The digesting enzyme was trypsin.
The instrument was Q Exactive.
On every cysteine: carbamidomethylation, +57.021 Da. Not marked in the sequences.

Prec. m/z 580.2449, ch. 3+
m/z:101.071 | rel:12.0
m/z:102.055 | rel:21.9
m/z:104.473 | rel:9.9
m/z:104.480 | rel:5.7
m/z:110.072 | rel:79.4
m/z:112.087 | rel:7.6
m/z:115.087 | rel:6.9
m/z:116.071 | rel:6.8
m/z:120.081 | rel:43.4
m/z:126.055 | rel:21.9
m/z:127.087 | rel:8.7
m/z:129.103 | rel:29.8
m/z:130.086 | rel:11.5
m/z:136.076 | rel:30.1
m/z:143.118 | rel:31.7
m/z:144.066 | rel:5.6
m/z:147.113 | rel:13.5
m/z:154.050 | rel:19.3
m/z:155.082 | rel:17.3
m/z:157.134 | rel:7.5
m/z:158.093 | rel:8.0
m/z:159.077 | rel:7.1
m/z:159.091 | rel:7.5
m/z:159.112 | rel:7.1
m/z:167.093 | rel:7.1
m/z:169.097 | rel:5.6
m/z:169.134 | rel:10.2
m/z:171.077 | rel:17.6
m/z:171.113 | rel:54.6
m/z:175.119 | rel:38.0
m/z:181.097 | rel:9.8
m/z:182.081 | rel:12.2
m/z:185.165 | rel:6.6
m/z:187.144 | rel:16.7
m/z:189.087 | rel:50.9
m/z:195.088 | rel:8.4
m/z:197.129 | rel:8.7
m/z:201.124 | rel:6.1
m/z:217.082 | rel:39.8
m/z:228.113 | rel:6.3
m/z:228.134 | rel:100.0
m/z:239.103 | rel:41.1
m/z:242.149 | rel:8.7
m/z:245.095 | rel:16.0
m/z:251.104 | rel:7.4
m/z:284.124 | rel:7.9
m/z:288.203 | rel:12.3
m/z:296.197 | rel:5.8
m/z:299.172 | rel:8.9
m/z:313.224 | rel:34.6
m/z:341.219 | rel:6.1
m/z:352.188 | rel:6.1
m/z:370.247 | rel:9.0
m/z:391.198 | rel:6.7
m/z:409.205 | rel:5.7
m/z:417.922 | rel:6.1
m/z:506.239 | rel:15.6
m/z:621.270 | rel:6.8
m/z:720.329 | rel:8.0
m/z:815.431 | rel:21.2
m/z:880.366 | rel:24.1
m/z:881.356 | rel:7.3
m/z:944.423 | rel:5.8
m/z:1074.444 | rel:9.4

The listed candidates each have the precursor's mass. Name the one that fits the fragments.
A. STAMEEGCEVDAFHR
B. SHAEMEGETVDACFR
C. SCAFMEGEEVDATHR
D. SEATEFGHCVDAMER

The answer is SEATEFGHCVDAMER, option D. b and y ions matched to peaks: 2 for A, 1 for B, 1 for C and 7 for D.

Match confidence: almost certain
Assignments: 110.072 is Imm-H; 189.087 is a2; 120.081 is Imm-F; 217.082 is b2; 175.119 is y1; 880.366 is y7; 102.055 is Imm-E; 506.239 is y4; 1074.444 is y9; 720.329 is y6; 158.093 is y1-17; 112.087 is Imm-R-17; 621.270 is y5